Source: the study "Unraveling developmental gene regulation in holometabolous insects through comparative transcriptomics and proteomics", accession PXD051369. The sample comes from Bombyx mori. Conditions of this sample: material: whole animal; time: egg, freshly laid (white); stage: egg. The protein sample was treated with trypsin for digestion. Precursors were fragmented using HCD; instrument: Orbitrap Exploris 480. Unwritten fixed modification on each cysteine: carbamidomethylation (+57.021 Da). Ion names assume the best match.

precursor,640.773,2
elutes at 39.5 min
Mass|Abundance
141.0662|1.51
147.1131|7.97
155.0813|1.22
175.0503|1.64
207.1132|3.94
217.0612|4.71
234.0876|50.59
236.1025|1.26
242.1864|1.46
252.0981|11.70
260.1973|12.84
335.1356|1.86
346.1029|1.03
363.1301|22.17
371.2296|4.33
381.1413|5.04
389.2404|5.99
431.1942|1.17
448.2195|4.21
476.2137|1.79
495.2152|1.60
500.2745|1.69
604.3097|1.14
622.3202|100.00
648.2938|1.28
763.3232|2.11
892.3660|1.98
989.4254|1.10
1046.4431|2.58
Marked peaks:
m/z 648.2938: y5
m/z 763.3232: y6
m/z 892.3660: y7
m/z 989.4254: y8
m/z 495.2152: y8 2+
m/z 1046.4431: y9
m/z 207.1132: a2
Proposed sequence: SFGPEDTDEQR (90%)
Elemental formula: C52H77N15O23
Theoretical neutral mass: 1279.5317 Da
Cleavages seen: 5 of 10
Protein: DNA repair protein RAD50 (A0A8R2LWW5)
Location: 14-24
Observed mass: 1279.531 Da